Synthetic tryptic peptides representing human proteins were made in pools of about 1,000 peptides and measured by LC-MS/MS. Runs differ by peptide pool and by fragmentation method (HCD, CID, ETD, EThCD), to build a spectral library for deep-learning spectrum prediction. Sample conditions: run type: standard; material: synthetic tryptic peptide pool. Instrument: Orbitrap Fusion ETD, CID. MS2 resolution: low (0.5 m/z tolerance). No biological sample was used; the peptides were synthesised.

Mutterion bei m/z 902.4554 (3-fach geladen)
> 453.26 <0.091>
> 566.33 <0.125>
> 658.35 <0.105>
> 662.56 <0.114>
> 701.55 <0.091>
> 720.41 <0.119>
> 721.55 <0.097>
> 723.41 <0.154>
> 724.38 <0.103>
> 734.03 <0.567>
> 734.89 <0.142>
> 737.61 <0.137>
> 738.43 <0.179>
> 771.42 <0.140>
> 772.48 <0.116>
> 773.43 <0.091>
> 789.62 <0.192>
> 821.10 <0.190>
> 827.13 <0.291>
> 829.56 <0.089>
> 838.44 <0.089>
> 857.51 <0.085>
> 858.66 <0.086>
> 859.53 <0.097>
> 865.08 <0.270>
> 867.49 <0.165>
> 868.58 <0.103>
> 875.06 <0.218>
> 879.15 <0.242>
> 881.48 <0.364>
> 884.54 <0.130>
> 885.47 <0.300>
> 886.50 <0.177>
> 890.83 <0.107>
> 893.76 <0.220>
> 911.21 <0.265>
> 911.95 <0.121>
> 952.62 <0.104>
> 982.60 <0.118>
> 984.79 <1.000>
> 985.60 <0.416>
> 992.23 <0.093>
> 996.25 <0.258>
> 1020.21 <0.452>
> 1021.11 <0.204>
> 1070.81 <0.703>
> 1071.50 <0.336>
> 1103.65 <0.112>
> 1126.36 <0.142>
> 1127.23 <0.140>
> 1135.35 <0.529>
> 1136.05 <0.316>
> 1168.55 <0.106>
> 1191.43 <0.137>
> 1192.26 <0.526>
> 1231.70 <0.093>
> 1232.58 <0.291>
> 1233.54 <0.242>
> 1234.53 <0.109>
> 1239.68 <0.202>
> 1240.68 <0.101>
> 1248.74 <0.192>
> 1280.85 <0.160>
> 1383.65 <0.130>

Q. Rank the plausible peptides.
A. LPILETAFPAGEPHPSPLDSIM[+15.9949]SNR [very high]

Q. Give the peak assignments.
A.
- 566.33: b5+
- 720.41: b7-H2O+
- 723.41: y6+
- 734.03: y13++
- 737.61: b14++
- 738.43: b7+
- 827.13: y15++
- 829.56: b16++
- 838.44: y7+
- 865.08: y24+++
- 867.49: b8-H2O+
- 868.58: b8-H2O+ isotope
- 885.47: b8+
- 886.50: b8+ isotope
- 911.21: y17++
- 982.60: b9+
- 984.79: y18++
- 992.23: b19++
- 1020.21: y19++
- 1070.81: y20++
- 1135.35: y10+ or y21++
- 1191.43: y22++
- 1232.58: y11+
- 1233.54: y11+ isotope
- 1239.68: b12+
- 1240.68: b12+ isotope

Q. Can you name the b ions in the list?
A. b5, b7, b8, b9, b12, b14, b16 and b19.

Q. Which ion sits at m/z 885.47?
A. m/z: 885.47 | Ion: b8+ | Description: the first 8 residues (LPILETAF), charge 1+